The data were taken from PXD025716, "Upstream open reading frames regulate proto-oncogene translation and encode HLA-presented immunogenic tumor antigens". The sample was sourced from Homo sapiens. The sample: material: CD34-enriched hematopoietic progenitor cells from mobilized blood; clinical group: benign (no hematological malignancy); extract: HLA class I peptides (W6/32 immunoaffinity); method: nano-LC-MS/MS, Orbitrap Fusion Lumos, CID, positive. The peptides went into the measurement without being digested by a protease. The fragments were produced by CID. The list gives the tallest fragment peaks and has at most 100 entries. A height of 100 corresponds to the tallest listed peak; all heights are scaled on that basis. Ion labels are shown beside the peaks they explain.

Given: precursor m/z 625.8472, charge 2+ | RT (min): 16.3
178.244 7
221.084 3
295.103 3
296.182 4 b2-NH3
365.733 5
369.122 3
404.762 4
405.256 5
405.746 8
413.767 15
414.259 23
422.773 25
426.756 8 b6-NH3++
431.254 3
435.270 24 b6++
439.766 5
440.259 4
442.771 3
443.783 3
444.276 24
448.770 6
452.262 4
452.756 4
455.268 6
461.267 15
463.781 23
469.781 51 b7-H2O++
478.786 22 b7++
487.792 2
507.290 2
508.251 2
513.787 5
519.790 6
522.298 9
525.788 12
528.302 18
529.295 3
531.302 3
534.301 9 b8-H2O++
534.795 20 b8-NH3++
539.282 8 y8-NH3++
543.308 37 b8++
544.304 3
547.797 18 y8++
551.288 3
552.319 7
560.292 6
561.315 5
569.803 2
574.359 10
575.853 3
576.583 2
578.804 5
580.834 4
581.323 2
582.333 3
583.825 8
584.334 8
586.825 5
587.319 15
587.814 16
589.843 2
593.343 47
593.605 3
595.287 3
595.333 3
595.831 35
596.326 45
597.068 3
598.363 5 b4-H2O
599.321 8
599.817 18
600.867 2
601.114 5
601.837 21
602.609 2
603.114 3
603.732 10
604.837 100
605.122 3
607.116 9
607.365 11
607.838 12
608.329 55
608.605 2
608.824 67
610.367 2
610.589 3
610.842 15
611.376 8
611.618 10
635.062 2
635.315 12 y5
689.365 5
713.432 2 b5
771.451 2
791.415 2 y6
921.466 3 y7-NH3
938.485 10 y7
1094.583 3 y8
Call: RRFRPRSEF
How sure: 0.99
Molecular formula: C55H87N21O13
Monoisotopic mass: 1249.6792 Da
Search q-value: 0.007
Order not fixed by the main ion series: none